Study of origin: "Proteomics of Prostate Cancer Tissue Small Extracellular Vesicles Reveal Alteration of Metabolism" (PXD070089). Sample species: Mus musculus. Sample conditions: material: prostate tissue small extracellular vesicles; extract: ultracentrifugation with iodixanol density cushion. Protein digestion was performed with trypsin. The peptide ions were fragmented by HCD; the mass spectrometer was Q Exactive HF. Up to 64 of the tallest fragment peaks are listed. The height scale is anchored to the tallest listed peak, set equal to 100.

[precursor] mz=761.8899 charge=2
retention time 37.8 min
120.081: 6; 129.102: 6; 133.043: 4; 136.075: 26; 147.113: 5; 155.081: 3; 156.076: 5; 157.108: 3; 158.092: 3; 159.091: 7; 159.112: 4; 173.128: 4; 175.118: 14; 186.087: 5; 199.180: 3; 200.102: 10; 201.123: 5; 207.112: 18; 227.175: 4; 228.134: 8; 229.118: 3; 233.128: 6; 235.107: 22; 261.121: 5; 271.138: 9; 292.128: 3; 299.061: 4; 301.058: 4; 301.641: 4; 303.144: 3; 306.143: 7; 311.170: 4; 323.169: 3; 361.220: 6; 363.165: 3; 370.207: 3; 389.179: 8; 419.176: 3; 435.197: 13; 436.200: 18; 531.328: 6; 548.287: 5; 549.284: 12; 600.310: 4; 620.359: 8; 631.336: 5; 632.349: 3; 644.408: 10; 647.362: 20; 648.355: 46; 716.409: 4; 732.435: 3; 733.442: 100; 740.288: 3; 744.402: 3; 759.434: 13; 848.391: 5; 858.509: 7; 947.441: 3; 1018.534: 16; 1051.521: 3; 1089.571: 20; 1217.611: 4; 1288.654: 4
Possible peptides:
#1 AYAQAC[+57.0215]VDLGISVR (prob. 99%)
Modified residues: carbamidomethylation on C6
Chemical formula: C65H107N19O21S
Calculated monoisotopic mass: 1521.7610 Da
Backbone bonds with an ion: 10 of 13
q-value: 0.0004
Observed mass: 1521.765 Da
Cleavage: one end was not made by the enzyme
Residues whose order the peaks leave open: A1-Y2, G10-I11, S12-V13
Interpreted peaks: C(cam) immonium (133.043), Y immonium (136.075), y1-H2O (157.108), y1-NH3 (158.092), y1 (175.118), a2 (207.112), b2 (235.107), internal-AQA (271.138), b3 (306.143), y3 (361.220), internal-YAQ (363.165), y5 (531.328), y11-H2O++ (600.310), y6 (644.408), y7 (759.434), y8 (858.509), y9 (1018.534), y10 (1089.571), y11 (1217.611), y12 (1288.654)